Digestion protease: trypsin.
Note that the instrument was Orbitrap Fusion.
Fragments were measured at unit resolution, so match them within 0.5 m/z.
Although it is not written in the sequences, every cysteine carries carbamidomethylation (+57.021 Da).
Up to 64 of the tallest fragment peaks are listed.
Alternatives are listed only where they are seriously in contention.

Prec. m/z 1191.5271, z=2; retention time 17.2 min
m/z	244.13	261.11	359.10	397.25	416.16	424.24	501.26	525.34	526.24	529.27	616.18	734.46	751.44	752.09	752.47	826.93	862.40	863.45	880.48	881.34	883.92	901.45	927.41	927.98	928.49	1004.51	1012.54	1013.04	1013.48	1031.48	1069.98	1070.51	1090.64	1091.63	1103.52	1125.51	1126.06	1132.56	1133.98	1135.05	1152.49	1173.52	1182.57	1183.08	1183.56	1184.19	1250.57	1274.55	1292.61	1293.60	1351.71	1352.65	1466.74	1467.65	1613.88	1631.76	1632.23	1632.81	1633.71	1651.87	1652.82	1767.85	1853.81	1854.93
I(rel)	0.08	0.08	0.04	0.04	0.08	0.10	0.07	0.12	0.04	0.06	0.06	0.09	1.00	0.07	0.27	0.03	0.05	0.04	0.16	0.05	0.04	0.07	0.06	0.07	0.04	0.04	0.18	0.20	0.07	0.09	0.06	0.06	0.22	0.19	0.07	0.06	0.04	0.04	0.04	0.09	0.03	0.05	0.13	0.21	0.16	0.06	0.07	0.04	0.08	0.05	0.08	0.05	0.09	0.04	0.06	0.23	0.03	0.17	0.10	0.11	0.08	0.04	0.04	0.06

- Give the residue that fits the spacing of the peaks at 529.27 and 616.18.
  gap=86.91; residue=serine (S); residue mass=87.03

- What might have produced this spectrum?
  DQDGISDGKDTCPLEPETYNK
Confidence: 0.99

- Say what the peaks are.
  751.44: y6 | 1631.76: b15 | 1090.64: y9 | 1091.63: y9 M+1 | 1012.54: y18++ | 880.48: y7 | 1182.57: parent-H2O++ | 525.34: y4 | 1651.87: y14 | 424.24: y3 | 1031.48: b10 | 1466.74: y12 | 261.11: y2 | 244.13: b2 | 1351.71: y11 | 1292.61: b12 | 1652.82: y14 M+1 | 416.16: b4 | 501.26: a5 | 1250.57: y10 | 1069.98: y19++ | 529.27: b5 | 1613.88: b15-H2O | 927.41: y16++ | 616.18: b6 | 1854.93: y16 M+1 | 1293.60: b12 M+1 | 881.34: y7 M+1 | 1352.65: y11 M+1 | 862.40: y7-H2O | 526.24: y4 M+1 | 883.92: y15++ | 1853.81: y16 | 1132.56: b11 | 1467.65: y12 M+1 | 1274.55: b12-H2O | 359.10: b3

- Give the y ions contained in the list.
  y2, y3, y4, y6, y7, y9, y10, y11, y12, y14, y15, y16, y18 and y19.

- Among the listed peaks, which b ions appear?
  b2, b3, b4, b5, b6, b10, b11, b12 and b15.